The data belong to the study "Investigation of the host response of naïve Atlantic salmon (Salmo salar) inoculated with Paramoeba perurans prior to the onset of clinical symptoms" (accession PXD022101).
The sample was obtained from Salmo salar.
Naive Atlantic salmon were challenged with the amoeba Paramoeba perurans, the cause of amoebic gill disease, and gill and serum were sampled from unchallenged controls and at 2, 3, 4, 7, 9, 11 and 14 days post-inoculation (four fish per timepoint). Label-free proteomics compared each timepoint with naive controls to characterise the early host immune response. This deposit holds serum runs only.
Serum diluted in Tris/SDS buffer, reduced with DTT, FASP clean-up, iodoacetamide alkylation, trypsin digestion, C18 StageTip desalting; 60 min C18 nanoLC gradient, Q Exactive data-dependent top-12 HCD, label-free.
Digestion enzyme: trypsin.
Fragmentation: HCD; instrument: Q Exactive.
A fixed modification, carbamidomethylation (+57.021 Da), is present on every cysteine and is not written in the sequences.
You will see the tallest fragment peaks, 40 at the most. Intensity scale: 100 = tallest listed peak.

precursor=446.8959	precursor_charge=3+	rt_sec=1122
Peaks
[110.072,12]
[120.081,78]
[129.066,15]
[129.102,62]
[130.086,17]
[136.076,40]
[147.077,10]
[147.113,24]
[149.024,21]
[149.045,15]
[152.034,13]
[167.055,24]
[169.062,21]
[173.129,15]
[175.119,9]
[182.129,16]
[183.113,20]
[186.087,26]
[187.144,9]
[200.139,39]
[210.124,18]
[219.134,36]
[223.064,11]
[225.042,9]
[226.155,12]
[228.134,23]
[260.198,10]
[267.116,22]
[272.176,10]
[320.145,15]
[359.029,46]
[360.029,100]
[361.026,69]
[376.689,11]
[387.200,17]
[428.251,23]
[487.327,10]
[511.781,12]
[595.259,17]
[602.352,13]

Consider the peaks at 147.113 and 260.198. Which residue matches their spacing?
Between the peaks lies a gap of 113.085, matching leucine or isoleucine (L/I), for which the residue mass is 113.084.

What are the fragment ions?
129.10 = y1-H2O, 130.09 = y1-NH3, 136.08 = imm. Y, 147.11 = y1, 169.06 = b2-NH3, 186.09 = b2, 260.20 = y2, 487.33 = y4, 511.78 = y8²⁺, 602.35 = y5

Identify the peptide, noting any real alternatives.
GQMYEKDVQIK (99%)

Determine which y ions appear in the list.
y1, y2, y4, y5 and y8.